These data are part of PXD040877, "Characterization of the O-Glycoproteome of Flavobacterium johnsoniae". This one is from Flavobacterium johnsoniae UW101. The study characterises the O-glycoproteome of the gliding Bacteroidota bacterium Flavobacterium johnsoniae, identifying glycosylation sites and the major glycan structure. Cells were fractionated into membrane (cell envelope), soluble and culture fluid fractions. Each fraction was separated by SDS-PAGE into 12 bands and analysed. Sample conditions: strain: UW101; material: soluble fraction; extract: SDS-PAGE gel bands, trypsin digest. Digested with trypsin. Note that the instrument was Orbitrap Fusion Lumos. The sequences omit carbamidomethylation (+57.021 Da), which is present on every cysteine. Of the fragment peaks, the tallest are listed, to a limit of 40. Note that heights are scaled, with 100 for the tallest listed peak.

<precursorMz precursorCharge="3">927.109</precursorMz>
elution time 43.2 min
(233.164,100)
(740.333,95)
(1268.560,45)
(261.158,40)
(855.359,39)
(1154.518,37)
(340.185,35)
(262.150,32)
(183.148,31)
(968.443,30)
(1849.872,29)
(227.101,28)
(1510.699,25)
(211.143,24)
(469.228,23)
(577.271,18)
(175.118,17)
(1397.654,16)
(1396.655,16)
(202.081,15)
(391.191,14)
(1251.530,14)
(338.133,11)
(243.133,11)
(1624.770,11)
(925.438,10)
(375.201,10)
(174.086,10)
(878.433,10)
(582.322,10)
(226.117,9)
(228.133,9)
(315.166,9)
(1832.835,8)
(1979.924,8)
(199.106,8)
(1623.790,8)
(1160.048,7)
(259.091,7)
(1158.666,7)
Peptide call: FLNSPLEEPELNKNWLDYWESR [confident]
Formula: C128H183N31O39; Backbone bonds with an ion: 15 of 21; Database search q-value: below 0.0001; From protein: Uncharacterized protein (Fjoh_0627, A5FMA5); Location: 21-42; Order not fixed by the main ion series: F1-L2, S4-E8, P9-E10
Interpreted peaks:
(233.164,100) <a(2)>
(740.333,95) <y(5)>
(1268.560,45) <y(9)>
(261.158,40) <b(2)>
(855.359,39) <y(6)>
(1154.518,37) <y(8)>
(340.185,35) <internal PLE>
(262.150,32) <y(2)>
(183.148,31) <internal PL-CO>
(968.443,30) <y(7)>
(1849.872,29) <y(14)>
(227.101,28) <internal EP>
(1510.699,25) <y(11)>
(211.143,24) <internal PL>
(469.228,23) <internal PLEE>
(577.271,18) <y(4)>
(175.118,17) <y(1)>
(1397.654,16) <y(10) M+1>
(1396.655,16) <y(10)>
(202.081,15) <internal NS>
(391.191,14) <y(3)>
(1251.530,14) <y(9)-NH3>
(338.133,11) <n/a>
(243.133,11) <internal LE>
(1624.770,11) <n/a>
(925.438,10) <y(14)++>
(375.201,10) <b(3)>
(174.086,10) <internal NS-CO>
(878.433,10) <n/a>
(582.322,10) <internal PELNK>
(226.117,9) <n/a>
(228.133,9) <internal LN>
(315.166,9) <internal LNS>
(1832.835,8) <y(14)-NH3>
(1979.924,8) <n/a>
(199.106,8) <internal EP-CO>
(1623.790,8) <y(12)>
(1160.048,7) <n/a>
(259.091,7) <internal EE>
(1158.666,7) <n/a>